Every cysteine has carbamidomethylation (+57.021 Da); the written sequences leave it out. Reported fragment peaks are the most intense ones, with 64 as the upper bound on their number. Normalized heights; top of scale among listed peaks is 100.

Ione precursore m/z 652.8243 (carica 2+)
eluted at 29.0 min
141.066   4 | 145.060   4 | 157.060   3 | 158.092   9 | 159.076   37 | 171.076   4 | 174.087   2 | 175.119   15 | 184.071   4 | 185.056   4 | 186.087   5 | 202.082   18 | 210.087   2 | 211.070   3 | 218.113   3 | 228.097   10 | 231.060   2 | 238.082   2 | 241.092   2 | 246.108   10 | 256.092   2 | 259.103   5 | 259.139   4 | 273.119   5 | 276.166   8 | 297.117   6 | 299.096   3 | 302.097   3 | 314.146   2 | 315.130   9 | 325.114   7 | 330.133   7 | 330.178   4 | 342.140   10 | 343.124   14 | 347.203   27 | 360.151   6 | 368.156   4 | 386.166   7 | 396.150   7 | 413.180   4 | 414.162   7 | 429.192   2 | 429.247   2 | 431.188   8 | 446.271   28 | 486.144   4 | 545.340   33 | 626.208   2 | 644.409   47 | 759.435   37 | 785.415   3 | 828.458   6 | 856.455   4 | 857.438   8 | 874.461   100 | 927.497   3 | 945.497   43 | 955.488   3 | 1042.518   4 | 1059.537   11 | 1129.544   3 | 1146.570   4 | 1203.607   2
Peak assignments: 175.119 is y1 +R, 276.166 is y2 +T, 347.203 is y3 +A, 446.271 is y4 +V, 545.340 is y5 +V, 644.409 is y6 +V, 759.435 is y7 +D, 874.461 is y8 +N(deam), 945.497 is y9 +A, 1059.537 is y10 +N, 1146.570 is y11 +S, 159.076 is b2 +TG, 246.108 is b3 +S, 360.151 is b4 +N, 431.188 is b5 +A, 158.092 is y1-NH3, 259.139 is y2-NH3, 330.178 is y3-NH3, 429.247 is y4-NH3, 856.455 is y8-H2O, 857.438 is y8-NH3, 1042.518 is y10-NH3, 1129.544 is y11-NH3, 141.066 is b2-H2O, 228.097 is b3-H2O, 342.140 is b4-H2O, 343.124 is b4-NH3, 413.180 is b5-H2O, 414.162 is b5-NH3, 218.113 is a3, 145.060 is int. GS, 174.087 is int. SN-CO, 184.071 is int. SN-H2O, 186.087 is int. NA, 202.082 is int. SN, 231.060 is int. N(deam)D, 241.092 is int. GSN-H2O, 259.103 is int. GSN, 273.119 is int. SNA, 302.097 is int. AN(deam)D
Leading candidate: TGSNAN(deam)DVVVATR
Probability correct: 0.99
Elemental formula: C52H89N17O22
Calculated mass: 1303.6368 Da
Mass error: -2.1 ppm
Intensity explained: 85%
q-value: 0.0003
Measured neutral mass: 1303.634 Da
Order not shown by the fragments: T1-G2

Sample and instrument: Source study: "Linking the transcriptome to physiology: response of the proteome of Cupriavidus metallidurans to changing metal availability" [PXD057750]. Taxon: Cupriavidus metallidurans CH34. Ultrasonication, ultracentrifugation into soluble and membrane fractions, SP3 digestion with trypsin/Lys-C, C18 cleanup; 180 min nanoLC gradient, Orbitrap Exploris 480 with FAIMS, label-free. Conditions of this sample: medium: Tris-buffered mineral salt medium with sodium gluconate. Proteins were subjected to digestion with trypsin. Fragmentation by HCD; spectra measured on Orbitrap Exploris 480.